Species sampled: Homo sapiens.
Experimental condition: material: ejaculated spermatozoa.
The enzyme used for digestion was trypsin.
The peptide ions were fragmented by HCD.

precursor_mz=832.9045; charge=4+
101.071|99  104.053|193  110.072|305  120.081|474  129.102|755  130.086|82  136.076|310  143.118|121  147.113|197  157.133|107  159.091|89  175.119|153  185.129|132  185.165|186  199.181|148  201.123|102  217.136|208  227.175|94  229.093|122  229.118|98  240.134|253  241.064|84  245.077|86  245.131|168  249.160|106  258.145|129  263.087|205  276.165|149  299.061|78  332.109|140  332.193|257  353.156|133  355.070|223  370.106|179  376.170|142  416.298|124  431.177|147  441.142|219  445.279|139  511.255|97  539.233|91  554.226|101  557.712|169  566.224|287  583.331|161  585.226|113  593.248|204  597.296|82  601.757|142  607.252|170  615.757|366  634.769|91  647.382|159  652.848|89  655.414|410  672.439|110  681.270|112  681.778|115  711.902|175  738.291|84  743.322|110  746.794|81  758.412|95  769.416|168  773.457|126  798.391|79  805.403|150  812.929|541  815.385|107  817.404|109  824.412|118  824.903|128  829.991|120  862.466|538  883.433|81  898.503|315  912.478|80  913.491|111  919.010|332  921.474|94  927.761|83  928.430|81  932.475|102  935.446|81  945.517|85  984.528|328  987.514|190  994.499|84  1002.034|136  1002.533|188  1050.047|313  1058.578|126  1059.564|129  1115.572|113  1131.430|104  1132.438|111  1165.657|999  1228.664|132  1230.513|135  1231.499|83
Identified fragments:
101.07: imm. Q
104.05: imm. M
110.07: imm. H
120.08: imm. F
129.10: y(1)-H2O
130.09: y(1)-NH3
147.11: y(1)
159.09: imm. W
199.18: int(LL-CO)
217.14: int(ML-CO)
227.18: int(LL)
229.09: int(NN)
245.08: int(DE)
245.13: int(ML)
258.15: y(2)-NH3
263.09: int(MM)
332.11: int(SDE)
332.19: y(3)
353.16: b(3)
376.17: int(MML)
431.18: int(VSDE)
445.28: y(4)
511.26: int(PGIGGE)
539.23: b(4)
557.71: b(9)-NH3++
566.22: b(9)++
583.33: y(12)++
607.25: b(10)-NH3++
615.76: b(10)++
647.38: y(13)++
655.41: y(6)
681.27: b(11)++
711.90: y(14)++
738.29: b(12)-NH3++
743.32: b(6)
746.79: b(12)++
769.42: y(15)++
812.93: y(16)++
862.47: y(17)++
898.50: y(9)
919.01: y(18)++
984.53: y(19)++
1050.05: y(20)++
1131.43: b(9)
1132.44: b(9) iso1
1165.66: y(12)
1230.51: b(10)
Putative IDs:
1) SQHWGFC[+57.0215]NNVMMLVSDEKPGIGGEPLLGQK: high
PTMs: carbamidomethylation on C7
Intensity explained: 61%
From protein: EF-hand domain-containing family member C2 (EFHC2, Q5JST6)
Residues: 23-52
Residues whose order the peaks leave open: S1-H3, G5-F6, C7-N9, P19-I21, G22-E24, P25-L26, G28-Q29